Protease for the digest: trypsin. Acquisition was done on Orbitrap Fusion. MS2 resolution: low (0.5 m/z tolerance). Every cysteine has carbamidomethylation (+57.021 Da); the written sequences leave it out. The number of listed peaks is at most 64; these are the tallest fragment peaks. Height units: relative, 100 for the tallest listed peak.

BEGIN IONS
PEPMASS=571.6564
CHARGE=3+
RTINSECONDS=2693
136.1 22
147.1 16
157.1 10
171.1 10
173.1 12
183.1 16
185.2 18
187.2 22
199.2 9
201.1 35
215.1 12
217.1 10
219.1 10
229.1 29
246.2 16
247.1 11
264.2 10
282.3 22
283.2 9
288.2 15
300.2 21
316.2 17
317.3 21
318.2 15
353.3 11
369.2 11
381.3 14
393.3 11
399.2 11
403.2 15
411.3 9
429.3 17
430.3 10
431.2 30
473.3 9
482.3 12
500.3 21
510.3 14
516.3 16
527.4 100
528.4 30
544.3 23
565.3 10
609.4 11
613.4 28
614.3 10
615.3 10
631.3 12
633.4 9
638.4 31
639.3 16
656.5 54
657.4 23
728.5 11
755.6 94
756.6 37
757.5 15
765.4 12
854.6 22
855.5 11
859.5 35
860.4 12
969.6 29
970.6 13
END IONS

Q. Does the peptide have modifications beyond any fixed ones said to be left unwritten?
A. Negative.

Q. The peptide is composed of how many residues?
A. It has 16 residues.

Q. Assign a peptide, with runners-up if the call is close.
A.
#1 IADMLSIDVVEPIAVK	very high

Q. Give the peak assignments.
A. 147.1 [y1], 246.2 [y2], 317.3 [y3], 527.4 [y5], 656.5 [y6], 755.6 [y7], 854.6 [y8], 969.6 [y9], 185.2 [b2], 300.2 [b3], 431.2 [b4], 544.3 [b5], 631.3 [b6], 859.5 [b8], 638.4 [y6-H2O], 613.4 [b6-H2O], 157.1 [a2], 516.3 [a5], 528.4 [y5 isotope], 614.3 [b6-H2O isotope], 639.3 [y6-H2O isotope], 657.4 [y6 isotope], 756.6 [y7 isotope], 855.5 [y8 isotope], 860.4 [b8 isotope], 970.6 [y9 isotope]

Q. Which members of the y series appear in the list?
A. y1, y2, y3, y5, y6, y7, y8 and y9.

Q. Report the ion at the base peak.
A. Identity of m/z 527.4: y5 - the last 5 residues (PIAVK), charge 1+.

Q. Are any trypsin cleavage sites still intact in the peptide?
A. Missed sites: 0.